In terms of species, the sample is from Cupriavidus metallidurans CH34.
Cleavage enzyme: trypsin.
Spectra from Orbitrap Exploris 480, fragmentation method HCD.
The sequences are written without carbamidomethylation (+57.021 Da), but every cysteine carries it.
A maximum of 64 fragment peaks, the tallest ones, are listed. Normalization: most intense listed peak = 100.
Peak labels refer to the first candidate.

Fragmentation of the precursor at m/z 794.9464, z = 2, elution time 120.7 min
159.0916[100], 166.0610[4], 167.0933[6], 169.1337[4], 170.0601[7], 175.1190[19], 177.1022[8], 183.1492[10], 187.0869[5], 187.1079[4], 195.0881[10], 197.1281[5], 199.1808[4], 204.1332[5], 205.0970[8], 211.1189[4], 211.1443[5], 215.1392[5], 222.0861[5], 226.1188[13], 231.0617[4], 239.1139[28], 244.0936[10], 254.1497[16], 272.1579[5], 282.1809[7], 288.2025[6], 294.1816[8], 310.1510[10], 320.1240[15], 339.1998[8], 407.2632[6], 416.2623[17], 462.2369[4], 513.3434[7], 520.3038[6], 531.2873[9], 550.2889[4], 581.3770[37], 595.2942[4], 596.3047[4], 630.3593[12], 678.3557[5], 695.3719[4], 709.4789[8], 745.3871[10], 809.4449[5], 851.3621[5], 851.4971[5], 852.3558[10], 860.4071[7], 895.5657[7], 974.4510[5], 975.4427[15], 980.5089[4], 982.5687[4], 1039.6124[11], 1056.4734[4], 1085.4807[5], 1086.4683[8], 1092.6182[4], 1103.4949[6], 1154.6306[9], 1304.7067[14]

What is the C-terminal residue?
Arginine (R)

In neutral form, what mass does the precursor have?
Taking the proton mass 1.00728 off the m/z and then multiplying by 2 gives 1587.878 Da.

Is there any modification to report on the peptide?
Yes. On the peptide: cyclisation to pyroglutamate on the N-terminus.

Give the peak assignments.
{"159.09": "immonium W", "175.12": "y(1)+", "288.20": "y(2)+", "294.18": "a(3)+", "407.26": "internal PPVI", "520.30": "y(9)++", "550.29": "b(5)+", "581.38": "y(5)+", "709.48": "y(6)+", "895.57": "y(7)+", "982.57": "y(8)+", "1039.61": "y(9)+", "1154.63": "y(10)+"}

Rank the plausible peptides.
- (pyro)-QPILDGSWKPPVIR [99%]

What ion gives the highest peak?
The peak at m/z 159.0916 comes from immonium W, that is, the immonium ion of tryptophan.

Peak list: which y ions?
y1, y2, y5, y6, y7, y8, y9 and y10.

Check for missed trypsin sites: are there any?
Missed cleavages: none.